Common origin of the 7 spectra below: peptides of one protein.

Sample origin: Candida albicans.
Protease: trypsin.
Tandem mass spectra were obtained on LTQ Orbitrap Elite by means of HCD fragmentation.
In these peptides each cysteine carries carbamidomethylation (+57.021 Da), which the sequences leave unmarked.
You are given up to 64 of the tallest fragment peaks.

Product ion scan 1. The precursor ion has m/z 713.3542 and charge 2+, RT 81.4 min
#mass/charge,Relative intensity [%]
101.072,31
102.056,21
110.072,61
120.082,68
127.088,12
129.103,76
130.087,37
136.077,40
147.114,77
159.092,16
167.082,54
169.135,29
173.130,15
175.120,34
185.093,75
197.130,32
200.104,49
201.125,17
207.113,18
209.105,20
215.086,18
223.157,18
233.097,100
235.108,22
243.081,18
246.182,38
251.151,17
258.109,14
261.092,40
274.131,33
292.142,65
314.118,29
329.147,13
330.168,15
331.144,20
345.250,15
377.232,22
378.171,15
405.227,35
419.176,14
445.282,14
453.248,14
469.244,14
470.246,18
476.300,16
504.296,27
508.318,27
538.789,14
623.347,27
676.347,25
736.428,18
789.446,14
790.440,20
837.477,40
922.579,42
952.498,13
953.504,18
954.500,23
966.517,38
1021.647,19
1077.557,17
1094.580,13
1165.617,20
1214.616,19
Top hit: EMAQETIDYVVK
Estimated confidence: 0.99
Peak identities:
m/z 101.072: immonium Q
m/z 102.056: a1
m/z 129.103: y1-H2O
m/z 130.087: y1-NH3
m/z 136.077: immonium Y
m/z 147.114: y1
m/z 233.097: a2
m/z 243.081: b2-H2O
m/z 246.182: y2
m/z 261.092: b2
m/z 314.118: b3-H2O
m/z 329.147: internal-AQE
m/z 330.168: internal-TID
m/z 331.144: internal-MAQ
m/z 345.250: y3
m/z 378.171: internal-DYV
m/z 508.318: y4
m/z 538.789: y9-H2O²⁺
m/z 623.347: y5
m/z 736.428: y6
m/z 837.477: y7
m/z 966.517: y8
m/z 1077.557: y9-NH3
m/z 1094.580: y9
m/z 1165.617: y10
Likely also present: GPHIVPLPVANAIK/2 at m/z 713.44, with b3 292.142, b4 405.227, y4 445.282, b5 504.296, y9 922.579, y10 1021.647

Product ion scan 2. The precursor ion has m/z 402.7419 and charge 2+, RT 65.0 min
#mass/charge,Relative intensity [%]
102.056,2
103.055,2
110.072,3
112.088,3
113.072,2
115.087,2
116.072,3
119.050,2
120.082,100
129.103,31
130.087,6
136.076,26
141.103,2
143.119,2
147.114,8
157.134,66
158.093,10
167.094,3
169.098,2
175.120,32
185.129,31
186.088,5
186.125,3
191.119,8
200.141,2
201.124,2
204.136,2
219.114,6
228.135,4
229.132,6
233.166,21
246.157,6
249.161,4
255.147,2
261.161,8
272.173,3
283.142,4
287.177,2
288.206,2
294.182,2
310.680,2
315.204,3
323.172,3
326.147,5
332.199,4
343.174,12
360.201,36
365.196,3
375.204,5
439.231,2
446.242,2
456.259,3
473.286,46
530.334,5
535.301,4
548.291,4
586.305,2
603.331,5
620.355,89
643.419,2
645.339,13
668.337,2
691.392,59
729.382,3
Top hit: LAFLNAR
Estimated confidence: 0.99
Peak identities:
m/z 112.088: immonium R-NH3
m/z 120.082: immonium F
m/z 157.134: a2
m/z 158.093: y1-NH3
m/z 175.120: y1
m/z 185.129: b2
m/z 186.088: internal-NA
m/z 191.119: internal-AF-CO
m/z 200.141: internal-LN-CO
m/z 219.114: internal-AF
m/z 228.135: internal-LN
m/z 229.132: y2-NH3
m/z 233.166: internal-FL-CO
m/z 246.157: y2
m/z 261.161: internal-FL
m/z 310.680: y5²⁺
m/z 332.199: b3
m/z 343.174: y3-NH3
m/z 360.201: y3
m/z 375.204: internal-FLN
m/z 446.242: internal-AFLN
m/z 456.259: y4-NH3
m/z 473.286: y4
m/z 603.331: y5-NH3
m/z 620.355: y5
m/z 691.392: y6

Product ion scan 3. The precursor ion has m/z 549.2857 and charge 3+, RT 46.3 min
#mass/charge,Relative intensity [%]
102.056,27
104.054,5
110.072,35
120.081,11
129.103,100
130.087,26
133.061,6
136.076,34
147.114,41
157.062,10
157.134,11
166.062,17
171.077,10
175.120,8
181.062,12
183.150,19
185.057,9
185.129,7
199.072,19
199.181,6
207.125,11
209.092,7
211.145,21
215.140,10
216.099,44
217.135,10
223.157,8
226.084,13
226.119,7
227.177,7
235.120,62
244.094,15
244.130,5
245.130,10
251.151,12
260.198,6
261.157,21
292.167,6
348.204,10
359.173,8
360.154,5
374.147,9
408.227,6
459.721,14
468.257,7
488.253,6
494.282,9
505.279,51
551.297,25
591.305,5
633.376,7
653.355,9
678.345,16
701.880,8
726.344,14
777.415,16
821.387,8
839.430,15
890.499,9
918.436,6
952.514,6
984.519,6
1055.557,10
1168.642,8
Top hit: NEPHLATSYKPFNK
Estimated confidence: 0.99
Peak identities:
m/z 102.056: immonium E
m/z 110.072: immonium H
m/z 120.081: immonium F
m/z 129.103: y1-H2O
m/z 130.087: y1-NH3
m/z 136.076: immonium Y
m/z 147.114: y1
m/z 216.099: a2
m/z 226.084: b2-H2O
m/z 244.094: b2
m/z 244.130: y2-NH3
m/z 261.157: y2
m/z 348.204: internal-PHL
m/z 359.173: internal-PFN
m/z 408.227: y3
m/z 468.257: y12³⁺
m/z 488.253: y4-NH3
m/z 505.279: y4
m/z 633.376: y5
m/z 653.355: y11²⁺
m/z 701.880: y12²⁺
m/z 984.519: y8
m/z 1055.557: y9
m/z 1168.642: y10

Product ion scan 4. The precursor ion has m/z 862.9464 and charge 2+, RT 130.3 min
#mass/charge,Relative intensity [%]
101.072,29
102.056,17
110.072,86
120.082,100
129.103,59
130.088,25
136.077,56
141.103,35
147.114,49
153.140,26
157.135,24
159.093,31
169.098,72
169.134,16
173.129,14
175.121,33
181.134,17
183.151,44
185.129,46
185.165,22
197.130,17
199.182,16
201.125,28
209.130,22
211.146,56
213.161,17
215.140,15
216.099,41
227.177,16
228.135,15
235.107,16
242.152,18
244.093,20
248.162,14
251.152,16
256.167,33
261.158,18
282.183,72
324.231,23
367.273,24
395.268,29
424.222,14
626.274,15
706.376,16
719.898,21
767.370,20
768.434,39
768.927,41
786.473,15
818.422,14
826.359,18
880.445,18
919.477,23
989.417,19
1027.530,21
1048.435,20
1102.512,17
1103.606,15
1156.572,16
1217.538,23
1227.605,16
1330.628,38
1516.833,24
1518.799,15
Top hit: APLILDLYAESDYNK
Estimated confidence: 0.99
Peak identities:
m/z 102.056: immonium E
m/z 129.103: y1-H2O
m/z 130.088: y1-NH3
m/z 136.077: immonium Y
m/z 141.103: a2
m/z 147.114: y1
m/z 169.098: b2
m/z 261.158: y2
m/z 282.183: b3
m/z 324.231: internal-PLI
m/z 367.273: a4
m/z 395.268: b4
m/z 424.222: y3
m/z 818.422: y14-H2O²⁺
m/z 826.359: y7
m/z 1102.512: y9
m/z 1217.538: y10
m/z 1330.628: y11

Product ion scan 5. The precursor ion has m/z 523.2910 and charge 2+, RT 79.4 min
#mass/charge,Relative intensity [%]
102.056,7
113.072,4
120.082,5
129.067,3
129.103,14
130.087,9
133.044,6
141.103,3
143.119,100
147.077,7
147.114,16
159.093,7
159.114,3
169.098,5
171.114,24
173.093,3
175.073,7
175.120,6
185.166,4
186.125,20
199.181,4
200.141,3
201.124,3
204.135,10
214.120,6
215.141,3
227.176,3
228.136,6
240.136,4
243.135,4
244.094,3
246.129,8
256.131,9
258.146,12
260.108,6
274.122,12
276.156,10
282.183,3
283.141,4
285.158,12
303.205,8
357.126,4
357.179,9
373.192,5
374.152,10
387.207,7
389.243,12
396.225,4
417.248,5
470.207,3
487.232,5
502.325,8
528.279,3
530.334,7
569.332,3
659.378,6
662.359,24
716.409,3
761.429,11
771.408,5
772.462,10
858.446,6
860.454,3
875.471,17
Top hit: GLNVCLLEK
Estimated confidence: 0.99
Peak identities:
m/z 102.056: immonium E
m/z 129.103: y1-H2O
m/z 130.087: y1-NH3
m/z 133.044: immonium C(cam)
m/z 143.119: a2
m/z 147.114: y1
m/z 171.114: b2
m/z 186.125: internal-NV-CO
m/z 199.181: internal-LL-CO
m/z 200.141: internal-LN-CO
m/z 214.120: internal-NV
m/z 215.141: internal-LE-CO
m/z 227.176: internal-LL
m/z 228.136: internal-LN
m/z 243.135: internal-LE
m/z 246.129: internal-CL-CO
m/z 258.146: y2-H2O
m/z 260.108: internal-VC
m/z 274.122: internal-CL
m/z 276.156: y2
m/z 285.158: b3
m/z 373.192: internal-VCL
m/z 374.152: internal-NVC
m/z 387.207: internal-CLL
m/z 389.243: y3
m/z 502.325: y4
m/z 662.359: y5
m/z 761.429: y6
m/z 858.446: y7-NH3
m/z 875.471: y7

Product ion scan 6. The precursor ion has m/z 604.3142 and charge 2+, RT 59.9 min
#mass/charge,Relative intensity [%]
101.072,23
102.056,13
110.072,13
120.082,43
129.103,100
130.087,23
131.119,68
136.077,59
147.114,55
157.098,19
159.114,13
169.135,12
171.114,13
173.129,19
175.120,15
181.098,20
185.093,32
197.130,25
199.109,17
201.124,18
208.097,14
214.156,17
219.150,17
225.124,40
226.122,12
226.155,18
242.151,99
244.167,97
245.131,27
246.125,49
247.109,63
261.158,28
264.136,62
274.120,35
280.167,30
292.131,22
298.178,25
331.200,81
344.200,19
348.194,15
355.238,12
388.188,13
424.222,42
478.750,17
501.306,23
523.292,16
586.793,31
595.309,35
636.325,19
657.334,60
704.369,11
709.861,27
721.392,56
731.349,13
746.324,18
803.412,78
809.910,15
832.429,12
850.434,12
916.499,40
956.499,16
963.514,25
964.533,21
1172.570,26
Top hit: QYIGNMGISPK
Estimated confidence: 0.99
Peak identities:
m/z 101.072: a1
m/z 129.103: y1-H2O
m/z 130.087: y1-NH3
m/z 136.077: immonium Y
m/z 147.114: y1
m/z 226.155: y2-H2O
m/z 242.151: y5-H2O²⁺
m/z 244.167: y2
m/z 264.136: a2
m/z 274.120: b2-H2O
m/z 280.167: internal-ISP-H2O
m/z 292.131: b2
m/z 298.178: internal-ISP
m/z 331.200: y3
m/z 388.188: b3-NH3
m/z 501.306: y5
m/z 595.309: precursor-H2O²⁺
m/z 803.412: y8
m/z 916.499: y9

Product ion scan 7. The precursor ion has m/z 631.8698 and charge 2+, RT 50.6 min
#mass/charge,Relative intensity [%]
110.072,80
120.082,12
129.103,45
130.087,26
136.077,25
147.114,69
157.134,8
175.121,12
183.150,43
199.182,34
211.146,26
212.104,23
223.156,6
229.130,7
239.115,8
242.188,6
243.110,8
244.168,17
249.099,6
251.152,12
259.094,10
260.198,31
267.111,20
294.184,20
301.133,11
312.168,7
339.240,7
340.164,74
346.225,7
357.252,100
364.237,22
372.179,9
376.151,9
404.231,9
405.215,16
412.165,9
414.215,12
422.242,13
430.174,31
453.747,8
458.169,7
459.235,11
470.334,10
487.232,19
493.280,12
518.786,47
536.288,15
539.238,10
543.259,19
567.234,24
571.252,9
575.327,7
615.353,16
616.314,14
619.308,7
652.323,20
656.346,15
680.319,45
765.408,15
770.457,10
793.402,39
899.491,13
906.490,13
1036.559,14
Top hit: LIHEYHIPLK
Estimated confidence: 0.99
Peak identities:
m/z 110.072: immonium H
m/z 129.103: y1-H2O
m/z 130.087: y1-NH3
m/z 136.077: immonium Y
m/z 147.114: y1
m/z 183.150: internal-IP-CO
m/z 199.182: a2
m/z 211.146: internal-IP
m/z 223.156: internal-IH-CO
m/z 239.115: internal-HE-CO
m/z 242.188: y2-H2O
m/z 249.099: internal-HE-H2O
m/z 251.152: internal-IH
m/z 260.198: y2
m/z 267.111: internal-HE
m/z 301.133: internal-YH
m/z 339.240: y3-H2O
m/z 346.225: b3-H2O
m/z 357.252: y3
m/z 364.237: b3
m/z 412.165: internal-HEY-H2O
m/z 414.215: internal-YHI
m/z 430.174: internal-HEY
m/z 453.747: b7²⁺
m/z 470.334: y4
m/z 493.280: b4
m/z 518.786: y8²⁺
m/z 543.259: internal-IHEY
m/z 567.234: internal-HEYH
m/z 575.327: y9²⁺
m/z 656.346: b5
m/z 765.408: a6
m/z 770.457: y6
m/z 793.402: b6
m/z 906.490: b7
m/z 1036.559: y8

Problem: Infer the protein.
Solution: Glycerol-3-phosphate dehydrogenase (GUT2, A0A1D8PMP1).

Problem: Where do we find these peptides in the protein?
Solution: NEPHLATSYKPFNK (34-47), GLNVCLLEK (90-98), EMAQETIDYVVK (451-462), LIHEYHIPLK (495-504), APLILDLYAESDYNK (517-531), LAFLNAR (591-597), QYIGNMGISPK (630-640).

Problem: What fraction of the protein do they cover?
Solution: 12% of the sequence (78 out of 650 residues).